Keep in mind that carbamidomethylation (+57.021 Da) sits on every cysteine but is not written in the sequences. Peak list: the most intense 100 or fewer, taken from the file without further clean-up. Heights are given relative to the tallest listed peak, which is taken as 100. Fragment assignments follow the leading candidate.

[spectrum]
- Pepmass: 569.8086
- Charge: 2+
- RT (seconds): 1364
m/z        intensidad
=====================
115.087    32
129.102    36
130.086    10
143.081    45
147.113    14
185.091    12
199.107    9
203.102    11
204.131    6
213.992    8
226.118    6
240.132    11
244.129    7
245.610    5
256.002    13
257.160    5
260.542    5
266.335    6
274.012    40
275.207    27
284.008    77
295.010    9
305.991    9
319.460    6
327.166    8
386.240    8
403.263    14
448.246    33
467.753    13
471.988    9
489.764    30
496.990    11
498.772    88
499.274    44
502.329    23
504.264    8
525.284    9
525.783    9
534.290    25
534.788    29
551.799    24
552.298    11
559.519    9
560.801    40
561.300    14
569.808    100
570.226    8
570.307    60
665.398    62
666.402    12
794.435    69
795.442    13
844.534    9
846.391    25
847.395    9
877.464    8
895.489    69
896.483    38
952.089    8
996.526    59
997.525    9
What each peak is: 115.087 a2; 129.102 y1-18; 130.086 y1-17; 143.081 b2; 147.113 y1; 185.091 int(TT-18); 203.102 int(TT); 226.118 b3-18; 244.129 b3; 257.160 int(QK); 275.207 y2; 327.166 b4-18; 386.240 y3-17; 403.263 y3; 448.246 y7^2+; 489.764 y8-18^2+; 498.772 y8^2+; 499.274 y8^2+ isotope; 502.329 y4; 525.284 y9-18^2+; 525.783 y9-18^2+ isotope; 534.290 y9^2+; 534.788 y9^2+ isotope; 560.801 prec-18^2+; 561.300 prec-18^2+ isotope; 569.808 prec^2+; 570.307 prec^2+ isotope; 665.398 y5; 666.402 y5 isotope; 794.435 y6; 795.442 y6 isotope; 846.391 b8-18; 847.395 b8-18 isotope; 877.464 y7-18; 895.489 y7; 996.526 y8; 997.525 y8 isotope
Match: AATTEYVQKK (prob. 99%)
Monoisotopic mass: 1137.6030 Da; Error: -0.3 ppm; Share of listed intensity explained: 75%; Cleavages seen: 9 of 9; Protein: Fructose-1,6-bisphosphatase isozyme 2 (FBP2, O00757); Position in protein: 222-231; Neutral mass: 1137.603 Da; Residues the ladder does not order: none

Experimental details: Sample: Homo sapiens. Spectra were acquired by HCD fragmentation.